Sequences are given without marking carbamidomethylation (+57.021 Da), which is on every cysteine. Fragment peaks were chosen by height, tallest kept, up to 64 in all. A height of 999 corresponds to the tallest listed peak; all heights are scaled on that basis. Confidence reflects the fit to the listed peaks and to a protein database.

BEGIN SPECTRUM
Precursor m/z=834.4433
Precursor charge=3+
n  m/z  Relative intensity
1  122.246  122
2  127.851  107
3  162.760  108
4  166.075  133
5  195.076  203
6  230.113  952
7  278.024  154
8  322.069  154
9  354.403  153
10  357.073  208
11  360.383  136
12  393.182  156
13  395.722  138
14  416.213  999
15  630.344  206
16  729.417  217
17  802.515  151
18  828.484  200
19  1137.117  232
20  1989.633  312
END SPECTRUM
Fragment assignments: y4+ (416.213) | y6+ (630.344) | y7+ (729.417) | y8+ (828.484) | b2+ (230.113) | b3+ (393.182)
What it could be:
- TQYAEELANKPDLSIVVTLPDGK | 0.90
Modified residues: none
Elemental formula: C111H181N27O38
Calculated mass: 2500.3061 Da
Explained intensity: 54%
Backbone bonds with an ion: 6 of 22
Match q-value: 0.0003
From protein: threonine--tRNA ligase (LOC113502506, A0A7E5WGS5)
Position in protein: 75-97
Observed mass: 2500.308 Da
Stretches of unproven order: T1-Q2, A4-I15, T18-L19, P20-K23

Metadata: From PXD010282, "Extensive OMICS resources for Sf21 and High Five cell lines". The study's record names Spodoptera frugiperda and Trichoplusia ni. Proteogenomic resource study building genome assemblies and gene predictions for the insect cell lines Sf21 (Spodoptera frugiperda) and High Five (Trichoplusia ni). Deep proteomes of each cell line were acquired to validate predicted genes; there is no experimental treatment. Conditions of this sample: strain: High Five; material: cells; extract: tryptic peptides, high pH reversed-phase prefractionated; method: MaxQuant Andromeda peak list, HCD FTMS. The digestion used trypsin. Fragments with a clear isotope pattern were recalculated as singly charged ions.